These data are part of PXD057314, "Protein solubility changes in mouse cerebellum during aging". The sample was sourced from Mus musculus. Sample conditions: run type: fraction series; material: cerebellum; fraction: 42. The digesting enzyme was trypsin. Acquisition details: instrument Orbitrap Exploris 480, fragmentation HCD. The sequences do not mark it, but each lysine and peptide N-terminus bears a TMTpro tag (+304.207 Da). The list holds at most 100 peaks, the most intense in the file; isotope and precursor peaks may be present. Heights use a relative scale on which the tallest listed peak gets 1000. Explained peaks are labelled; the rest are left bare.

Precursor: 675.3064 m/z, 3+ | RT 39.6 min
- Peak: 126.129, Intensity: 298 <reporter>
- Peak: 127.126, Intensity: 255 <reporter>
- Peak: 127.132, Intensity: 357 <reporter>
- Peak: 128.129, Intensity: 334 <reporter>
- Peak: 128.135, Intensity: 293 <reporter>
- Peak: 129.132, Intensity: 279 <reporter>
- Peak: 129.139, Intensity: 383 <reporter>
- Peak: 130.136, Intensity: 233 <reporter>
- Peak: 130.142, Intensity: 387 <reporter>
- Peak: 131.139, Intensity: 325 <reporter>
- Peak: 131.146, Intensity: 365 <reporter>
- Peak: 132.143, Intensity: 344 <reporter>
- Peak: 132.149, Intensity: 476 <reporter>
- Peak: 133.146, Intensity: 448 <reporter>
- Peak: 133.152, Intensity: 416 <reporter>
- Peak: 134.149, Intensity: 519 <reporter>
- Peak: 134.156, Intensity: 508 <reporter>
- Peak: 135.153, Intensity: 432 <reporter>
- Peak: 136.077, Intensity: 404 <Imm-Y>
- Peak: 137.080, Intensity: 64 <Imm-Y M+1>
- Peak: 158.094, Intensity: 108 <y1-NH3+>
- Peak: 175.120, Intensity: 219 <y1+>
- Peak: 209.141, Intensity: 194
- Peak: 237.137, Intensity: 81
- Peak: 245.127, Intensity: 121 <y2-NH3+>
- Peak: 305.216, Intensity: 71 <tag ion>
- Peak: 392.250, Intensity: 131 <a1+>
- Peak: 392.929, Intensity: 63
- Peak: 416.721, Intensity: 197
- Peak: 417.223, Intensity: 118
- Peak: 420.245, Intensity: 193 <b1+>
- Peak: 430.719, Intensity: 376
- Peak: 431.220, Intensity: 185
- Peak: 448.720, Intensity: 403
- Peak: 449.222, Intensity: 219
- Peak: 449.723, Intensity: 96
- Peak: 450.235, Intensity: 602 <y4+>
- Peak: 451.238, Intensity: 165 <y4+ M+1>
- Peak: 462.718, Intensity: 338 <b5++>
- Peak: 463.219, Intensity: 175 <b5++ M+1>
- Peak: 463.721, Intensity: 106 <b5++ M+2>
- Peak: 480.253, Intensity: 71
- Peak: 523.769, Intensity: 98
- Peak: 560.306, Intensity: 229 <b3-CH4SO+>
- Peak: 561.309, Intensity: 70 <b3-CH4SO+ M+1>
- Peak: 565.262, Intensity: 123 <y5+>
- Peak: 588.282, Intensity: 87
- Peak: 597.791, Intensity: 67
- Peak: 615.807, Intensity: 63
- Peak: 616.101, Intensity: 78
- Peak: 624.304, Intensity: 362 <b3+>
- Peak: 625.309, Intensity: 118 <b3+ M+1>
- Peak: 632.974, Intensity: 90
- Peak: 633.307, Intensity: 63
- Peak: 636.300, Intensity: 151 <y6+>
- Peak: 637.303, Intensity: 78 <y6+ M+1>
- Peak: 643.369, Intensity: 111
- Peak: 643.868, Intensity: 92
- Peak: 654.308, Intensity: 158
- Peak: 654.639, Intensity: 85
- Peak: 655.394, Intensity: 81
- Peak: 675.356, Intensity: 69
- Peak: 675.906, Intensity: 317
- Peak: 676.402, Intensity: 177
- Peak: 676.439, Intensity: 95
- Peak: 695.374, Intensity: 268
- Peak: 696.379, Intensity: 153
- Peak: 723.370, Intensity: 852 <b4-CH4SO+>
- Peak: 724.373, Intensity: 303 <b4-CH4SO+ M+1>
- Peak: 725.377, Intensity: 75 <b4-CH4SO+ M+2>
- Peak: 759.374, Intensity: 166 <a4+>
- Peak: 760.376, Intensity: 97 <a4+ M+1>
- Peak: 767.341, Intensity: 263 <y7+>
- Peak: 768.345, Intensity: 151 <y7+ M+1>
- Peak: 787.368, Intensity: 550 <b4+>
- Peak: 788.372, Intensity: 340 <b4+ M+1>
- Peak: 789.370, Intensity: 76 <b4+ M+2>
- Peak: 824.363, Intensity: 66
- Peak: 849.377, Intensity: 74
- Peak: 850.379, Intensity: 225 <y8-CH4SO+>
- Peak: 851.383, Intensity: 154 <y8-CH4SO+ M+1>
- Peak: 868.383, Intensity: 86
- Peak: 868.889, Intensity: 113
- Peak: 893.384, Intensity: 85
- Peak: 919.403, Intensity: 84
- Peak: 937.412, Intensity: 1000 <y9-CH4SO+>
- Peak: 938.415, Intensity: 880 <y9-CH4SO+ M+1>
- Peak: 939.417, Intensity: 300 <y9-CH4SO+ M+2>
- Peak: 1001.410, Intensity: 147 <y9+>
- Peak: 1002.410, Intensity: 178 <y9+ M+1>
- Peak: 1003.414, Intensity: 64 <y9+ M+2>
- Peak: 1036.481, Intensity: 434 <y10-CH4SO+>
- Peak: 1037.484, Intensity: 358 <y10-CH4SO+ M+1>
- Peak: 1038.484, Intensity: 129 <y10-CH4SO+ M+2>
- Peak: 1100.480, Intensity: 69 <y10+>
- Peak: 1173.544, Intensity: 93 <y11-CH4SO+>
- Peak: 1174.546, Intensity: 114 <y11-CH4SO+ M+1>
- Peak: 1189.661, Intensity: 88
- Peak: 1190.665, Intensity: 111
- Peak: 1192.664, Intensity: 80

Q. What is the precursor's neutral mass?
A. Subtract 1.00728 from the m/z and multiply the result by 3: 2022.897 Da.

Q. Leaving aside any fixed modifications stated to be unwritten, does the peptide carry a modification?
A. Affirmative: oxidation on M2 and oxidation on M8.

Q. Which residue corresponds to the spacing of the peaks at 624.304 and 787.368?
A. Difference 163.064, in line with tyrosine (Y) (residue mass 163.063).

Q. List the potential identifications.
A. DM(ox)GYHVSM(ox)MADSTSR - almost certain, 98%